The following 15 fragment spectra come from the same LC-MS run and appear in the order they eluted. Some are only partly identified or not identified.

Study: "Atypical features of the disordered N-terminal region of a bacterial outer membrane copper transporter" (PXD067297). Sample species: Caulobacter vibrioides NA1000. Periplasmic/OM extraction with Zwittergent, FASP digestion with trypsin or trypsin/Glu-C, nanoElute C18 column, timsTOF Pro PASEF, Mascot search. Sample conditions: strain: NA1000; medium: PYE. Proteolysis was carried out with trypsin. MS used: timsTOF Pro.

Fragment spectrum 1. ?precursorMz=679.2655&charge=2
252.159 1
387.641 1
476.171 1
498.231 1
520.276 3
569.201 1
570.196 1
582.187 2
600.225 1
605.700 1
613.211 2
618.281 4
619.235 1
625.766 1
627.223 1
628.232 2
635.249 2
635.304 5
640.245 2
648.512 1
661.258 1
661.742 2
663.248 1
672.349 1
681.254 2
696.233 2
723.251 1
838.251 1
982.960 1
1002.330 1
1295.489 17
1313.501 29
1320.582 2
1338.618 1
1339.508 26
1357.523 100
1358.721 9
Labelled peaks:
520.28	y4
635.30	y5
476.17	y7++
838.25	b7
618.28	y5-NH3
1357.52	parent
Assignment: AAYTYDDAHHR with a calcium ion in place of two protons (+37.947 Da) (unlocalised)
Match probability: 0.40
Neutral mass: 1356.516 Da

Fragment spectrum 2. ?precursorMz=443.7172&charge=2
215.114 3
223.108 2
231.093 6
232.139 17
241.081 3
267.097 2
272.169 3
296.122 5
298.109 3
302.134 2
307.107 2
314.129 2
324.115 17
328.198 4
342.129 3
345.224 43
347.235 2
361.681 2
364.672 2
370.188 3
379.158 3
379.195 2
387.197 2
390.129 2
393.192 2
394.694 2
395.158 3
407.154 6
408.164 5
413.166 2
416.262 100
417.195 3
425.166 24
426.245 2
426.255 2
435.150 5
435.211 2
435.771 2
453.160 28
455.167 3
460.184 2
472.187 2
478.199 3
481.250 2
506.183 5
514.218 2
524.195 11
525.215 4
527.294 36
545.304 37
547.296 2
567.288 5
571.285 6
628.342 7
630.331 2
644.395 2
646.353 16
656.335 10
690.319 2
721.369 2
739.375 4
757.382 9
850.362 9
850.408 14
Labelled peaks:
232.14	y2
345.22	y3
416.26	y4
545.30	y5
646.35	y6
757.38	y7
379.20	y7++
241.08	b2
342.13	b3
215.11	y2-NH3
328.20	y3-NH3
527.29	y5-H2O
628.34	y6-H2O
739.38	y7-H2O
370.19	y7-H2O++
324.12	b3-H2O
453.16	b4-H2O
524.20	b5-H2O
302.13	int TEA
413.17	int E[-18.0106]TEA
Assignment: EE[-18.0106]TEAIGR
Match probability: 0.85
Modified residues: dehydration on E2
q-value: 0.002
From protein: TonB-dependent outer membrane receptor ChvT (chvT, A0A0H3CCA6)
Neutral mass: 885.420 Da

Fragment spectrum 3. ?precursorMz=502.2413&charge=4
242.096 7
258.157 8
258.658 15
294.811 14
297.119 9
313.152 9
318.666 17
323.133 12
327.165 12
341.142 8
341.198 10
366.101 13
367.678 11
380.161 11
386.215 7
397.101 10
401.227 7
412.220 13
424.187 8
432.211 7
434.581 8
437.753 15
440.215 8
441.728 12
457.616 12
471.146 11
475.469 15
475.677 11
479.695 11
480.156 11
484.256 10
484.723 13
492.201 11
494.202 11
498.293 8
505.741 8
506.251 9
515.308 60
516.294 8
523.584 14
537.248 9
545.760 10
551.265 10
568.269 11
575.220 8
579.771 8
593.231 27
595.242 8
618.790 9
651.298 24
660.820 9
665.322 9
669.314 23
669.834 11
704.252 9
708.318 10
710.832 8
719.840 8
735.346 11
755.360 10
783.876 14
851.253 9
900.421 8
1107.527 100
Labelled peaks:
515.31	y4
258.16	y4++
505.74	y9++
1107.53	y10
618.79	y11++
719.84	y13++
755.36	y14++
783.88	y15++
341.14	b4
440.22	b5
568.27	b7
669.31	b8
401.23	y3-NH3
432.21	y8-H2O++
545.76	y10-NH3++
710.83	y13-H2O++
323.13	b4-H2O
651.30	b8-H2O
313.15	a4
412.22	a5
593.23	int PEHGGD
Assignment: ADT[-18.0106]AVGATTEPEHGGDPSRR
Match probability: 0.20
Other possibilities: AD[-18.0106]TAVGATTEPEHGGDPSRR - 0.15
Neutral mass: 2004.936 Da

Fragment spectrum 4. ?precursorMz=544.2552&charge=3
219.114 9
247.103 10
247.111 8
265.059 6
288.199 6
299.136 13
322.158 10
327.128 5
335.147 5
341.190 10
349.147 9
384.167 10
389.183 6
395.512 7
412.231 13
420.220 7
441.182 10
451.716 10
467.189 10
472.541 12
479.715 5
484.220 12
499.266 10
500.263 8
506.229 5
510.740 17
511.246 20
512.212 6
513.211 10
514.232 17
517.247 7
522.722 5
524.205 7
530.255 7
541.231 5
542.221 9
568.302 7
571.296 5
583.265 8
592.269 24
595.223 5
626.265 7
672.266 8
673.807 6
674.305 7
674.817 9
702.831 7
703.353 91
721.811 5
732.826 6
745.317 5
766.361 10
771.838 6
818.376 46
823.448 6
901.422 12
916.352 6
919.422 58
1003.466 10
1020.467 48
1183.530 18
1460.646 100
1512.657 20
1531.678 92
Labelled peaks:
341.19	y2
412.23	y3
499.27	y4
703.35	y6
818.38	y7
919.42	y8
1020.47	y9
510.74	y9++
1183.53	y10
592.27	y10++
673.81	y11++
1460.65	y13
1531.68	y14
901.42	y8-H2O
1003.47	y9-NH3
583.27	y10-H2O++
721.81	y13-H2O++
349.15	int AGGY
511.25	y9++ 13C
674.31	y11++ 13C
Assignment: VAGGYYTTDGFSAH[+57.0215]K
Match probability: 0.65
Other possibilities: VAGGYYTTDGFSAHK[+57.0215] - 0.10
Neutral mass: 1629.744 Da

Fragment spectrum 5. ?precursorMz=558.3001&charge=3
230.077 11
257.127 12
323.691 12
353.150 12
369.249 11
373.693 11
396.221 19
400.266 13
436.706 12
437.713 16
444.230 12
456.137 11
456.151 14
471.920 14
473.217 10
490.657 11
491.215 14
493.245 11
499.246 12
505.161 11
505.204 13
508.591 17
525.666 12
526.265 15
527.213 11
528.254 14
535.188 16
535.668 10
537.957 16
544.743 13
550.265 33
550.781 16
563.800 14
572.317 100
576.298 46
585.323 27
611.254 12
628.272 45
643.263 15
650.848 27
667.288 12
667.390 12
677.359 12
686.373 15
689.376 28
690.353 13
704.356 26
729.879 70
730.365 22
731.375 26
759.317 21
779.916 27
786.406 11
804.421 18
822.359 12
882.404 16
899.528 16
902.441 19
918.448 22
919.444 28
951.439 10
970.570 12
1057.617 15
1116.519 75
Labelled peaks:
400.27	y3
572.32	y5
899.53	y8
970.57	y9
1057.62	y10
650.85	y12++
686.37	y13++
729.88	y14++
677.36	y13-H2O++
Assignment: ITSADQSATLIGN[+0.9840]KPR
Match probability: 0.98
Modified residues: deamidation on N13
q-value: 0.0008
From protein: TonB-dependent receptor (CCNA_03248, A0A0H3CB68)
Neutral mass: 1671.878 Da

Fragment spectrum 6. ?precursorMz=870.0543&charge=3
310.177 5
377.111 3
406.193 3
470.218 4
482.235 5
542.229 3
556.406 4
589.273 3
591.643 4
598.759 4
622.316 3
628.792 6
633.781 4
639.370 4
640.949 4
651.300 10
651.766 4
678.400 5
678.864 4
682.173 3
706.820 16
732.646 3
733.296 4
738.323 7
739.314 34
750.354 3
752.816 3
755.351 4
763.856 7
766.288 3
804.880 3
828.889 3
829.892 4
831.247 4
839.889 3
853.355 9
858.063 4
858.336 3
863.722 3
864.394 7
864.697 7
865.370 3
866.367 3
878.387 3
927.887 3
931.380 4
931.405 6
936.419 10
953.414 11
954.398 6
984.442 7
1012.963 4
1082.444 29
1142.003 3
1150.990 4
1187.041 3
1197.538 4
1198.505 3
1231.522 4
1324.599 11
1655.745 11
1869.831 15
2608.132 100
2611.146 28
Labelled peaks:
310.18	y2
738.32	y6
853.36	y7
954.40	y8
542.23	y9++
598.76	y10++
1324.60	y11
733.30	b6
931.41	b8
706.82	b14++
878.39	b17++
984.44	b19++
1012.96	b20++
1231.52	b23++
633.78	b13-H2O++
2608.13	parent
Assignment: EDTC[+57.0215]ARPTPGAGAQIETN[+0.9840]PGNC[+57.0215]YK
Match probability: 0.35
Other possibilities: EDTC[+57.0215]ARPTPGAGAQIETNPGN[+0.9840]C[+57.0215]YK - 0.35; EDTC[+57.0215]ARPTPGAGAQ[+0.9840]IETNPGNC[+57.0215]YK - 0.10
Neutral mass: 2607.141 Da

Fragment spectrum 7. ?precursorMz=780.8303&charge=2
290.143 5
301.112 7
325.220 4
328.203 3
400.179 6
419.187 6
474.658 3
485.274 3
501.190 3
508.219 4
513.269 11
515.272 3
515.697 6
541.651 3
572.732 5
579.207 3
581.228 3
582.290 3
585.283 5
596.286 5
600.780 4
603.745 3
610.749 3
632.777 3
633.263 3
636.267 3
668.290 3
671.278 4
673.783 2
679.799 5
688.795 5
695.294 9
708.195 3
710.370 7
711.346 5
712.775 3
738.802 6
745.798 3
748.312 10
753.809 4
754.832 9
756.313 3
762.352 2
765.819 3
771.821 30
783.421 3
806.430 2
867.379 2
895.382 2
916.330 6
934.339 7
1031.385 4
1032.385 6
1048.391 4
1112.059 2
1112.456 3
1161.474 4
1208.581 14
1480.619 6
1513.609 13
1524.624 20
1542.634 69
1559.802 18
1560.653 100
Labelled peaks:
290.14	y2
419.19	y3
934.34	y7
1048.39	y8
1161.47	y9
581.23	y9++
301.11	b3
400.18	b4
513.27	b5
916.33	y7-H2O
515.70	y8-H2O++
572.73	y9-NH3++
771.82	parent-H2O++
Assignment: GENVINSQFEEDR and an aluminium ion in place of three protons (+23.958 Da), position not fixed by the fragments
Match probability: 0.90
From protein: Large ribosomal subunit protein bL9 (rplI, B8GVN4)
Neutral mass: 1559.646 Da

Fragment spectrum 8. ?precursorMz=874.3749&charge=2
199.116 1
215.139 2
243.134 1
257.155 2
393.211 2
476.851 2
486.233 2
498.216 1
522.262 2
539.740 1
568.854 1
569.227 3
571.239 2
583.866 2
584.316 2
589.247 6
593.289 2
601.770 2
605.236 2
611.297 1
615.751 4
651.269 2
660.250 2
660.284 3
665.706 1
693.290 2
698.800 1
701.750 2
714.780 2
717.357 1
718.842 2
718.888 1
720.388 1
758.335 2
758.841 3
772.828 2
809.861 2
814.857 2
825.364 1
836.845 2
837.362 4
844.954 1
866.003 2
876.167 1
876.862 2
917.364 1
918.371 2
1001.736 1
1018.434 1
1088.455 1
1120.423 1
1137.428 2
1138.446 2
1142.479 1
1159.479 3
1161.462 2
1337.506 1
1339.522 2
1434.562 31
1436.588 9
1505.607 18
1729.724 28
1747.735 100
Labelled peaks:
589.25	y6
660.28	y7
1137.43	y12
1337.51	y14
1434.56	y15
1505.61	y16
243.13	b2
611.30	b6
1088.46	b11
1159.48	b12
571.24	y6-H2O
393.21	b4-H2O
522.26	b5-H2O
593.29	b6-H2O
215.14	a2
1747.74	parent
Assignment: ELAPEAPAAEAAPESAEG with a potassium ion in place of a proton (+37.956 Da) (unlocalised)
Match probability: 0.40
Neutral mass: 1746.735 Da

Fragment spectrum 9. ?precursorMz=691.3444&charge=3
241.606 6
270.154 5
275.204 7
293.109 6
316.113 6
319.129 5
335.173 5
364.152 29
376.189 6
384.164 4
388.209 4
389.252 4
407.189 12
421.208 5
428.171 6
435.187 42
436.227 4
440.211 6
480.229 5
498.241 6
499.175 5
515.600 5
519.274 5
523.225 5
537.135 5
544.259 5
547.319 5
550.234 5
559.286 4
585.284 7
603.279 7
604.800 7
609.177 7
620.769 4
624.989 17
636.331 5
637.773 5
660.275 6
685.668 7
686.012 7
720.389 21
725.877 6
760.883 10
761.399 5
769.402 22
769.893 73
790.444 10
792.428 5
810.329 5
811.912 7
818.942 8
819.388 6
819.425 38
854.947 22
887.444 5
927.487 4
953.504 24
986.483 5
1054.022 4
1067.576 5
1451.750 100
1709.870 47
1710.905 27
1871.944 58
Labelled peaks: nothing assigned
Assignment: unidentified
Neutral mass: 2071.011 Da

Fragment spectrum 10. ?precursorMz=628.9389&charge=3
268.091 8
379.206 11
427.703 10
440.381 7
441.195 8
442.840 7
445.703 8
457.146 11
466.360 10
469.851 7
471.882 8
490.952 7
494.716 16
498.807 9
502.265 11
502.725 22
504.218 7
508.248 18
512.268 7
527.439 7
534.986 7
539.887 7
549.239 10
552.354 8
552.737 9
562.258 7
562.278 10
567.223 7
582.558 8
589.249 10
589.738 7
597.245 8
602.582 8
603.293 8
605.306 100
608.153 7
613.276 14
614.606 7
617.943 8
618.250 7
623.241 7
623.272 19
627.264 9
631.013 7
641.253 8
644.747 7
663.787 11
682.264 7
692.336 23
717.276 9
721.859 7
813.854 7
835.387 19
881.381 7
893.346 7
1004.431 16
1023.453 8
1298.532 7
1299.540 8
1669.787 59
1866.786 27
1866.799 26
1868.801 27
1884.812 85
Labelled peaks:
379.21	y3
508.25	y4
605.31	y5
692.34	y6
445.70	y8++
1004.43	y9
502.73	y9++
562.26	b5
881.38	b8
441.20	b8++
597.25	b11++
717.28	b7-NH3
623.27	parent-NH3+++
1884.81	parent
Assignment: GKNDFDGFNT[-18.0106]DSPEFGR
Match probability: 0.20
Other possibilities: GKNDFDGFNTD[-18.0106]SPEFGR - 0.15
Neutral mass: 1883.795 Da

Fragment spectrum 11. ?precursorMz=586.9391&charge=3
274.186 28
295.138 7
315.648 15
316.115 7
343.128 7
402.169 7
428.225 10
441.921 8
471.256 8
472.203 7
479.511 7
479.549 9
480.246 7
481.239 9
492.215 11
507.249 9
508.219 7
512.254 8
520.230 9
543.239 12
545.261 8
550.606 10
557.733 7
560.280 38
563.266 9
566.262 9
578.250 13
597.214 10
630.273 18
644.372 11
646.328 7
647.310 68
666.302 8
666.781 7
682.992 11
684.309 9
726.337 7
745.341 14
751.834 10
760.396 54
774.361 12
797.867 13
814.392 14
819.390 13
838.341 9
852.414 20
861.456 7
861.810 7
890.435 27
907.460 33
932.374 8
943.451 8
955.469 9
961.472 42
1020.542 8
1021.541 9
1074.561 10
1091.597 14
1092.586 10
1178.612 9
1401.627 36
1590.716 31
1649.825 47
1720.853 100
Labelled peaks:
274.19	y2
560.28	y5
647.31	y6
760.40	y7
907.46	y8
1020.54	y9
1091.60	y10
1178.61	y11
666.30	y12++
745.34	y14++
1590.72	y15
428.23	y4-H2O
630.27	y6-NH3
315.65	y6-NH3++
890.44	y8-NH3
1074.56	y10-NH3
1021.54	y9 13C
Assignment: APTSADSALFLSNGDVR with a potassium ion in place of a proton (+37.956 Da) (unlocalised)
Match probability: 0.90
From protein: TonB-dependent receptor (CCNA_02910, A0A0H3CBS1)
Neutral mass: 1757.795 Da

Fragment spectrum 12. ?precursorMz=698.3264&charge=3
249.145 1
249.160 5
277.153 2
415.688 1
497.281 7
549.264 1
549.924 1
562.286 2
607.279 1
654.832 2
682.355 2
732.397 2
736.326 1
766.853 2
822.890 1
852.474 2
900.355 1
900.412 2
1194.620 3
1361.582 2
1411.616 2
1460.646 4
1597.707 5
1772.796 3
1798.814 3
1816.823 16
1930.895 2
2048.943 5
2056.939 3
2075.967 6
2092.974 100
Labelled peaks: nothing assigned
Assignment: no reliable match
Neutral mass: 2091.957 Da

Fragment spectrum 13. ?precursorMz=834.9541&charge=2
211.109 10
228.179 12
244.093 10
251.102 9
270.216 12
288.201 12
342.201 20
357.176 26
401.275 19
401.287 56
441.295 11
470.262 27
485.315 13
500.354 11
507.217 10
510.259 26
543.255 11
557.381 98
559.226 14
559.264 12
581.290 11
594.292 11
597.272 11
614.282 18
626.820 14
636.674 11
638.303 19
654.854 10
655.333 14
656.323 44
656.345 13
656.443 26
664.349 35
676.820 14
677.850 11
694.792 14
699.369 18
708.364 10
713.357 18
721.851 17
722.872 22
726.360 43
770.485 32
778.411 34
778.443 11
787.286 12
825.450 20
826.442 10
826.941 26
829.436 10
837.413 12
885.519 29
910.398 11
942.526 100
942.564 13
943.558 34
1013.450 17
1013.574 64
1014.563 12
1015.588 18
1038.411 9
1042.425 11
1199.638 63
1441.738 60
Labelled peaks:
288.20	y2
401.29	y3
500.35	y4
557.38	y5
656.44	y6
770.49	y7
885.52	y8
942.53	y9
1013.57	y10
1199.64	y12
664.35	y13++
778.41	y15++
342.20	b3
470.26	b4
656.32	b6
1013.45	b10
713.36	y14-NH3++
510.26	b5-NH3
638.30	b6-H2O
826.44	parent-NH3++
244.09	int DQ
357.18	int LDQ
Assignment: LLDQGQ[+0.9840]AGDNVGVLLR
Match probability: 0.65
Other possibilities: LLDQGQAGDNVGVLLR via the M+1 peak - 0.35
From protein: Elongation factor Tu (tufA, Q99QM0)
Neutral mass: 1667.894 Da

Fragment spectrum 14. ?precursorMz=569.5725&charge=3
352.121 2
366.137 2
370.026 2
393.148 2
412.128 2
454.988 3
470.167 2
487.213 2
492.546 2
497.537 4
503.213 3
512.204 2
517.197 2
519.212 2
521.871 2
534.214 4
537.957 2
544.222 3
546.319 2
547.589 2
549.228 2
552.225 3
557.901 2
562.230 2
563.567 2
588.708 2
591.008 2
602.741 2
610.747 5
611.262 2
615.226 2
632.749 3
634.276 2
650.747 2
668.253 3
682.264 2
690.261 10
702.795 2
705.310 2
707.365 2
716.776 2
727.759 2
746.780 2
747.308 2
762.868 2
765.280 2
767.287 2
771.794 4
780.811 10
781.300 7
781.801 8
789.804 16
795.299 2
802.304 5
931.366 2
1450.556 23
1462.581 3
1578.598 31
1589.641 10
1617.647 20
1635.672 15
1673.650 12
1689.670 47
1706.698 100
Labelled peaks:
931.37	y9
1450.56	y14
1578.60	y15
487.21	b4
634.28	b5
705.31	b6
1617.65	b15
1589.64	a15
563.57	parent-H2O+++
1706.70	parent
Assignment: KQDDFAAEVASMTGQA with a calcium ion in place of two protons (+37.947 Da) (unlocalised)
Match probability: 0.40
Neutral mass: 1705.696 Da

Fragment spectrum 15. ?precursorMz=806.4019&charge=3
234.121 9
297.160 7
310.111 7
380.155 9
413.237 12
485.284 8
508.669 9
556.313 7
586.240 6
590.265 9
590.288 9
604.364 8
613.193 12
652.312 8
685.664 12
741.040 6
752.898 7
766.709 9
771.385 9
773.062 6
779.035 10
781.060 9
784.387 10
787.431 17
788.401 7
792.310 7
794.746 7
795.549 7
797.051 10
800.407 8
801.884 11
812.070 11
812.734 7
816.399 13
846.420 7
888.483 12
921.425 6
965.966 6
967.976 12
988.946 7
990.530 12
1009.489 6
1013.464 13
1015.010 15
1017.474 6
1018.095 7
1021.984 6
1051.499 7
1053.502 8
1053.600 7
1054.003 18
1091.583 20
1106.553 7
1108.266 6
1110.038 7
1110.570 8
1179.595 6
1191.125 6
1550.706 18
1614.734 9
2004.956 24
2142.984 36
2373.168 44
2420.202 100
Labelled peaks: nothing assigned
Assignment: no peptide assigned
Neutral mass: 2416.184 Da